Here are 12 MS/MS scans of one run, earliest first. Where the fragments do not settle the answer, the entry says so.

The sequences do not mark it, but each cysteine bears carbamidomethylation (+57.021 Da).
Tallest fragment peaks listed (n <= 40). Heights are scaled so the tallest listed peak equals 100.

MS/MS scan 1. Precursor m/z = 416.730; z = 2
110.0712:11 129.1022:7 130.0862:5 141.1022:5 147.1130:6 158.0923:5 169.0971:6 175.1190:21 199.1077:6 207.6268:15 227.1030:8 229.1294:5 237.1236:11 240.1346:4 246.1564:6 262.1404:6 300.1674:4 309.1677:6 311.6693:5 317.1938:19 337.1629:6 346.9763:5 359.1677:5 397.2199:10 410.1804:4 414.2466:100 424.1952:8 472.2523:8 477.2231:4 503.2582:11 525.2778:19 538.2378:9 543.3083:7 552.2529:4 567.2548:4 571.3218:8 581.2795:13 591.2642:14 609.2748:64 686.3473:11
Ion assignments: 129.1022 (y1-H2O); 130.0862 (y1-NH3); 147.1130 (y1); 262.1404 (y2); 359.1677 (b3); 472.2523 (b4); 571.3218 (b5); 686.3473 (b6)
Leading candidate: SRDIVDK [90%]
Chemical formula: C34H61N11O13; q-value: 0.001; Species: Mycobacterium tuberculosis; Order not fixed by the main ion series: S1-D3
Probable second peptide in the scan: AGAHSAGGPEPAAR, 3+, precursor 416.87. Ions: 175.1190 (y1); 246.1564 (y2); 317.1938 (y3); 337.1629 (b4); 414.2466 (y4); 424.1952 (b5); 552.2529 (b7); 609.2748 (b8)

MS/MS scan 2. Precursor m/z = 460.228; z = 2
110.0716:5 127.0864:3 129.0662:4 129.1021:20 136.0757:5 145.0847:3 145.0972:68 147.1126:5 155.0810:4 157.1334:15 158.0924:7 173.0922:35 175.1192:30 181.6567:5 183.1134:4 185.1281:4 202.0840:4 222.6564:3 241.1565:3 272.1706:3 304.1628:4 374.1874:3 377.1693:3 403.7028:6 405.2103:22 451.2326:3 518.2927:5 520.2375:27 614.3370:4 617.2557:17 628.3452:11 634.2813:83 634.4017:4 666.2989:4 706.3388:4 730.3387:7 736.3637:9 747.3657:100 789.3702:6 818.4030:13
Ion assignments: 145.0972 (a2); 155.0810 (b2-H2O); 157.1334 (internal-AL-CO); 158.0924 (y1-NH3); 173.0922 (b2); 175.1192 (y1); 185.1281 (internal-AL); 304.1628 (y2); 374.1874 (y6^2); 405.2103 (y3); 520.2375 (y4); 617.2557 (y5-NH3); 634.2813 (y5); 730.3387 (y6-NH3); 747.3657 (y6); 818.4030 (y7)
Leading candidate: TALNDTER [99%]
Chemical formula: C36H62N12O16; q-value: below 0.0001; Species: Mycobacterium tuberculosis; Order not fixed by the main ion series: none

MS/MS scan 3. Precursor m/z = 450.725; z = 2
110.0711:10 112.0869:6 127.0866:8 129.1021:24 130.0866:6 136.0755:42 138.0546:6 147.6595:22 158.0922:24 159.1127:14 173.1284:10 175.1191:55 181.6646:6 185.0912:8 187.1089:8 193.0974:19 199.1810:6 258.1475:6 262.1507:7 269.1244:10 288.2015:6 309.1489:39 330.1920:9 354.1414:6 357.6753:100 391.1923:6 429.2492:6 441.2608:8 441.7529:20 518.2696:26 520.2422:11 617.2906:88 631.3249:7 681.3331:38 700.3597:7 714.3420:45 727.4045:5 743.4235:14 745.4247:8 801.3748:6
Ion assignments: 112.0869 (Imm-R-NH3); 158.0922 (y1-NH3); 159.1127 (a2); 175.1191 (y1); 185.0912 (internal-SP); 187.1089 (b2); 262.1507 (y2); 309.1489 (y5^2); 357.6753 (y6^2); 391.1923 (y3); 520.2422 (y4); 617.2906 (y5); 714.3420 (y6); 801.3748 (y7)
Leading candidate: VSPPEESR [99%]
Chemical formula: C37H61N11O15; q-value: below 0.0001; Species: Mycobacterium tuberculosis; Order not fixed by the main ion series: none

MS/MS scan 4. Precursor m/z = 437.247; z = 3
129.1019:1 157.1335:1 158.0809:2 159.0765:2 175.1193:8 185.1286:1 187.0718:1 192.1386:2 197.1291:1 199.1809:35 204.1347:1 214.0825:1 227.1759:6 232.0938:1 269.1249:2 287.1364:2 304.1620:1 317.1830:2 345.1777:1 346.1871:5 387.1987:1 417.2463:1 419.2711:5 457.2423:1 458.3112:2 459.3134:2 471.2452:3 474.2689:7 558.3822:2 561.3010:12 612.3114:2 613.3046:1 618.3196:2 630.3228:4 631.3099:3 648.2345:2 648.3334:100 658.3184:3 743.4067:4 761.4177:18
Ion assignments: 157.1335 (a2); 175.1193 (y1); 185.1286 (b2); 287.1364 (y2-NH3); 304.1620 (y2); 387.1987 (y6^2); 471.2452 (y8^2)
Leading candidate: IAALPAPTDRER [90%]
Chemical formula: C56H96N18O18; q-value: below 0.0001; Species: Mycobacterium tuberculosis; Order not fixed by the main ion series: I1-A2, A3-L4, P5-A6, P7-R10
Probable second peptide in the scan: LLSSGLER, 2+, precursor 437.75. Ions: 227.1759 (b2); 417.2463 (y3); 474.2689 (y4); 561.3010 (y5); 648.3334 (y6); 761.4177 (y7)

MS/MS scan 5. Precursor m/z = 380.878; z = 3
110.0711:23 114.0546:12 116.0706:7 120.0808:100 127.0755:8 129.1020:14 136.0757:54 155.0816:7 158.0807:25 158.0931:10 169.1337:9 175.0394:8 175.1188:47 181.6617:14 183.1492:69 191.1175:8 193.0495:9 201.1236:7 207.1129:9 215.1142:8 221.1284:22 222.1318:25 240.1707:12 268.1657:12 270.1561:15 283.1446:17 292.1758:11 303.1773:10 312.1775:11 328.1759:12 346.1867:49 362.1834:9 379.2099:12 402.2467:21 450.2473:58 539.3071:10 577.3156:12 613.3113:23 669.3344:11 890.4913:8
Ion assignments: 110.0711 (Imm-H); 158.0931 (y1-NH3); 175.1188 (y1); 270.1561 (y4^2); 303.1773 (y2); 402.2467 (y3); 539.3071 (y4)
Leading candidate: M(ox)IIDLHVQR [99%]
Chemical formula: C49H85N15O14S; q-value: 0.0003; Species: Mycobacterium tuberculosis; Order not fixed by the main ion series: M1-L5

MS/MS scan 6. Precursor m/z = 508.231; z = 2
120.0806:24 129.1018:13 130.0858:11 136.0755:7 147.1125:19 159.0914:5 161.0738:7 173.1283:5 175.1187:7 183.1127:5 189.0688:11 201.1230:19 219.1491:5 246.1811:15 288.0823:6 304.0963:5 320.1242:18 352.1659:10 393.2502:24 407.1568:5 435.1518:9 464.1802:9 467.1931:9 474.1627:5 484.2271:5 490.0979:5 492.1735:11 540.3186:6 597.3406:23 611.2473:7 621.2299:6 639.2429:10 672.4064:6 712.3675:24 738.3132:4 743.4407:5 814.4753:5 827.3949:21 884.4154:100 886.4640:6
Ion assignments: 120.0806 (Imm-F); 129.1018 (y1-H2O); 130.0858 (y1-NH3); 147.1125 (y1); 161.0738 (a2); 189.0688 (b2); 246.1811 (y2); 288.0823 (internal-GDD); 304.0963 (b3); 320.1242 (internal-DGF); 352.1659 (internal-GFF); 393.2502 (y3); 435.1518 (internal-DDGF); 467.1931 (internal-DGFF); 540.3186 (y4); 597.3406 (y5); 712.3675 (y6); 827.3949 (y7); 884.4154 (y8)
Leading candidate: MGDDGFFVK [99%]
Chemical formula: C46H66N10O14S; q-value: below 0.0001; Species: Mycobacterium tuberculosis; Order not fixed by the main ion series: none

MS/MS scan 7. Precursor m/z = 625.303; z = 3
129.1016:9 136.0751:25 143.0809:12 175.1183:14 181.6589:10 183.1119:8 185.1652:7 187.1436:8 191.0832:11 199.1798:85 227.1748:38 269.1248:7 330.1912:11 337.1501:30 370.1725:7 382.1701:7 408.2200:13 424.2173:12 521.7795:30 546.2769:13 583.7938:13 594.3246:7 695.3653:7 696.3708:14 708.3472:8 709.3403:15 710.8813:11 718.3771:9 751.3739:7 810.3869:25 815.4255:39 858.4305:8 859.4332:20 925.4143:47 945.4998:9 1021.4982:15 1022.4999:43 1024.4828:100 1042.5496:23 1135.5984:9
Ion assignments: 175.1183 (y1); 191.0832 (a2); 408.2200 (y7^2); 583.7938 (y11-H2O^2); 718.3771 (y6); 815.4255 (y7)
Leading candidate: SMSELAAPGNTPSLDEVR [60%]
Probable second peptide in the scan: IIVDTYGGWAR, 2+, precursor 625.83. Ions: 227.1748 (b2); 546.2769 (y5); 709.3403 (y6); 810.3869 (y7); 925.4143 (y8); 1024.4828 (y9)

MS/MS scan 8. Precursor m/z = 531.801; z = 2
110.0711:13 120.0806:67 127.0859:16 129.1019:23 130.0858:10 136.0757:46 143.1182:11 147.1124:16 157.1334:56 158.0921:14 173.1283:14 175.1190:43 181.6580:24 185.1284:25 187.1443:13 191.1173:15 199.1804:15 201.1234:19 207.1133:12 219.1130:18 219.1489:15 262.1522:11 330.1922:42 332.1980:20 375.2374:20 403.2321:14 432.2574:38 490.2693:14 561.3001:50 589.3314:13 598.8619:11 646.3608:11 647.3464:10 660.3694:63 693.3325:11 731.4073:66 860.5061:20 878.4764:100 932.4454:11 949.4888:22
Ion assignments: 120.0806 (Imm-F); 157.1334 (a2); 158.0921 (y1-NH3); 173.1283 (internal-IS-CO); 175.1190 (y1); 185.1284 (b2); 191.1173 (internal-FA-CO); 201.1234 (internal-IS); 219.1130 (internal-FA); 262.1522 (y2); 332.1980 (b3); 375.2374 (y3); 403.2321 (b4); 432.2574 (y4); 561.3001 (y5); 660.3694 (y6); 731.4073 (y7); 878.4764 (y8)
Leading candidate: AIFAVEGISR [99%]
Chemical formula: C48H79N13O14; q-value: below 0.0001; Species: Mycobacterium tuberculosis; Order not fixed by the main ion series: A1-I2

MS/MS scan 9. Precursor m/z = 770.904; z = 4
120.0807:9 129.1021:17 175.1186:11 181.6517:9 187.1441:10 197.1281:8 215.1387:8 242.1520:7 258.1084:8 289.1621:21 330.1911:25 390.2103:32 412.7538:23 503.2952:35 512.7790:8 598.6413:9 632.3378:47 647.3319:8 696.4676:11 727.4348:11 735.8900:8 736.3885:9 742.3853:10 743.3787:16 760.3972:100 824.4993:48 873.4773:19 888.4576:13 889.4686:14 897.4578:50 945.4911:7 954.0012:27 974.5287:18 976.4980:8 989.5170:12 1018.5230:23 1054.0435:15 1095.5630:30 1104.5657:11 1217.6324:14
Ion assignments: 175.1186 (y1); 187.1441 (internal-TI-CO); 197.1281 (internal-TI-H2O); 215.1387 (internal-TI); 242.1520 (internal-IQ); 258.1084 (internal-QE); 289.1621 (y3); 390.2103 (y4); 503.2952 (y5); 598.6413 (b16^3); 632.3378 (y6); 696.4676 (b6); 742.3853 (y7-H2O); 760.3972 (y7); 873.4773 (y8); 888.4576 (b16-H2O^2); 897.4578 (b16^2); 945.4911 (b17-NH3^2); 954.0012 (b17^2); 974.5287 (y9); 1018.5230 (b18^2); 1054.0435 (b19^2); 1095.5630 (b20-H2O^2); 1104.5657 (b20^2)
Leading candidate: IKELLVVDGANHYPEDIEATIQEITGGR [90%]
Chemical formula: C135H218N36O46; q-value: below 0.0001; Species: Mycobacterium tuberculosis; Order not fixed by the main ion series: I1-V6, V7-D16

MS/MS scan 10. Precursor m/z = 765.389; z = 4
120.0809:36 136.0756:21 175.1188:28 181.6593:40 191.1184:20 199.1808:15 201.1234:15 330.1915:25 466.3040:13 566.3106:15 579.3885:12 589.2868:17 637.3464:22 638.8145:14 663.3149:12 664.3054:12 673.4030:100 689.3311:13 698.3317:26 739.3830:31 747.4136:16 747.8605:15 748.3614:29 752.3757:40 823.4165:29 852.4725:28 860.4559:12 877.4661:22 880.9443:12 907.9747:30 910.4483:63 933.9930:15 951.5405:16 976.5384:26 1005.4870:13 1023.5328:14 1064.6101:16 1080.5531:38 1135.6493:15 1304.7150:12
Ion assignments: 120.0809 (Imm-F); 175.1188 (y1); 191.1184 (a2); 201.1234 (internal-LS); 566.3106 (y4); 637.3464 (y5); 689.3311 (b13-H2O^2); 698.3317 (b13^2); 747.8605 (b14^2); 748.3614 (b7); 752.3757 (y6); 823.4165 (y7); 910.4483 (y8); 1023.5328 (y9); 1080.5531 (y10)
Leading candidate: AFTAVEEHQGPVEVLVSNAGLSADAFLMR [90%]
Chemical formula: C135H212N36O43S; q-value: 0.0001; Species: Mycobacterium tuberculosis; Order not fixed by the main ion series: A1-E7, H8-E13, L15-A19, F26-M28

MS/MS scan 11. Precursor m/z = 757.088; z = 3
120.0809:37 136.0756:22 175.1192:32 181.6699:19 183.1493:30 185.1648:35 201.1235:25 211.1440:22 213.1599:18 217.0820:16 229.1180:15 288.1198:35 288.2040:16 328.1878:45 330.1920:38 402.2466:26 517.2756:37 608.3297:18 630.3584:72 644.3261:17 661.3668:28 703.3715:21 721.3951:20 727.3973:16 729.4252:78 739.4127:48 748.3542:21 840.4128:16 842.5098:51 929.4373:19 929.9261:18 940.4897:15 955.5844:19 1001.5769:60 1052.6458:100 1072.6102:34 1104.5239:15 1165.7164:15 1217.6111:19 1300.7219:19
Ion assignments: 175.1192 (y1); 183.1493 (internal-LP-CO); 201.1235 (internal-ID-CO); 211.1440 (internal-LP); 217.0820 (b2); 229.1180 (internal-ID); 288.1198 (b3); 402.2466 (y3); 517.2756 (y4); 630.3584 (y5); 727.3973 (b8); 729.4252 (y6); 842.5098 (y7); 1052.6458 (y9); 1104.5239 (b11); 1217.6111 (b12)
Leading candidate: SEALGLGVM(ox)TELPLLVIDVQR [99%]
Chemical formula: C100H173N25O32S; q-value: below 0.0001; Species: Mycobacterium tuberculosis; Order not fixed by the main ion series: S1-E2, L4-V8, M9-E11, P13-L14, V19-Q20
Probable second peptide in the scan: VLDLAGGLLPFELR, 2+, precursor 756.94. Ions: 213.1599 (b2); 288.2040 (y2); 328.1878 (b3); 661.3668 (y5); 1001.5769 (y9); 1072.6102 (y10); 1300.7219 (y12)

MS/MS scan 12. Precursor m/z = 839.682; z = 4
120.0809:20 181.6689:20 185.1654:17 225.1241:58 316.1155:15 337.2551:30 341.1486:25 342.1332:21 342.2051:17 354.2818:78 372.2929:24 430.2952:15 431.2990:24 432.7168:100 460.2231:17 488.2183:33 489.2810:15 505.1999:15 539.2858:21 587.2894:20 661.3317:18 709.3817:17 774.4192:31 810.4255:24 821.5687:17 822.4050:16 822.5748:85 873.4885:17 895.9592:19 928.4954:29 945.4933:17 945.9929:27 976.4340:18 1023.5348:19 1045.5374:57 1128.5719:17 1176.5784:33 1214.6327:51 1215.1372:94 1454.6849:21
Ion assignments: 120.0809 (Imm-F); 225.1241 (b2-H2O); 341.1486 (internal-PEN); 342.1332 (internal-EPD); 342.2051 (b3); 488.2183 (internal-PENF); 539.2858 (internal-PGLDGV); 587.2894 (internal-PENFV); 895.9592 (y17^2); 945.4933 (y18^2); 945.9929 (y18^2 iso1); 1023.5348 (y20^2); 1128.5719 (y11); 1214.6327 (y24^2); 1215.1372 (y24^2 iso1)
Leading candidate: (ac)-TVVPENFVPGLDGVVAFTTEIAEPDKDGGALR [60%]

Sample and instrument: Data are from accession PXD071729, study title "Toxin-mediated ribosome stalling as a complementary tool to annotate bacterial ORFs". The sample was sourced from Mycobacterium tuberculosis H37Rv. Digestion: trypsin. Recorded on Orbitrap Eclipse.